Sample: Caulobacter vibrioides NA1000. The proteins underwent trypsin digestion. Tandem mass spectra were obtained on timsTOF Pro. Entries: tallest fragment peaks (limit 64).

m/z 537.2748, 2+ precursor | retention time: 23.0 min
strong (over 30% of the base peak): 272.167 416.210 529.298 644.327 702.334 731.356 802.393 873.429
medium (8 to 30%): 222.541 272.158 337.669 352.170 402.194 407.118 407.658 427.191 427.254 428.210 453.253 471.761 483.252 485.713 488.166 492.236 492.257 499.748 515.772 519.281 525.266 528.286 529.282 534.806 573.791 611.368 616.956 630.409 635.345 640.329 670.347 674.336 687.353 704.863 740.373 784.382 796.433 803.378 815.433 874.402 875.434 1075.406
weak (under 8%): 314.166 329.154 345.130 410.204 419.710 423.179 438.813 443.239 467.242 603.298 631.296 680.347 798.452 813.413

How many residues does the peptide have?
Peptide length = 11 residues.

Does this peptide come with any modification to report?
No reportable modification.

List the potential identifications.
SLAASDLPDGK
Est. probability: 0.99

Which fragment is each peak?
272.158 is b3, 416.210 is y4, 428.210 is y9-H2O(2+), 529.298 is y5, 640.329 is b7-H2O, 644.327 is y6, 731.356 is y7, 784.382 is y8-H2O, 802.393 is y8, 873.429 is y9

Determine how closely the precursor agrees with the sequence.
The error is -4.7 ppm relative to the theoretical m/z of 537.2773.

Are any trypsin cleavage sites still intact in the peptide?
Missed sites: 0.